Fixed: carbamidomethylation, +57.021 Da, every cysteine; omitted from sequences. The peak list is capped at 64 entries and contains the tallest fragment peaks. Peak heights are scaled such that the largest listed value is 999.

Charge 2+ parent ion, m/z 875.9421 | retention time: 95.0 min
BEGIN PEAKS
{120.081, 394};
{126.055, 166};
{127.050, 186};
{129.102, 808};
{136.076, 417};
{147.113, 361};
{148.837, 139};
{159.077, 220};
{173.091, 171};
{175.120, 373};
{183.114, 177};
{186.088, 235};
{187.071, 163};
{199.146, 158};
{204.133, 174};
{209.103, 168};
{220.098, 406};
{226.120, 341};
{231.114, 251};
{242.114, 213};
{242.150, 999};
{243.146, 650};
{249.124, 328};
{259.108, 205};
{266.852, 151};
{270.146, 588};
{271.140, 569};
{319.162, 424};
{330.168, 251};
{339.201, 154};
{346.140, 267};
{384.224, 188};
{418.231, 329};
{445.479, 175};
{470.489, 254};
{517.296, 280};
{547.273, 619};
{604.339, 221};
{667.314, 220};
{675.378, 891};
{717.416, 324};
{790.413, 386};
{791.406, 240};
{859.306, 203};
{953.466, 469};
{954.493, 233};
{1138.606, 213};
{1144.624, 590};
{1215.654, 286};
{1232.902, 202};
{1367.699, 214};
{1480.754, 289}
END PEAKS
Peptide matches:
  EFSATAGGEAITVVVN[Deamidated]GK (90%)
Calculated monoisotopic mass: 1749.8785 Da; Bond coverage: 8 of 17; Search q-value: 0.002; Measured neutral mass: 1749.870 Da
Fragment matches: 147.113 = y1 | 204.133 = y2 | 319.162 = y3 | 418.231 = y4 | 517.296 = y5 | 717.416 = y7 | 1144.624 = y12 | 1215.654 = y13 | 129.102 = y1-H2O | 259.108 = b2-H2O | 346.140 = b3-H2O | 249.124 = a2 | 186.088 = internal AGG | 120.081 = F immonium

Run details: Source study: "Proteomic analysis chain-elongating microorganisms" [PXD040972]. Digestion was done with trypsin. These are HCD spectra acquired on Q Exactive.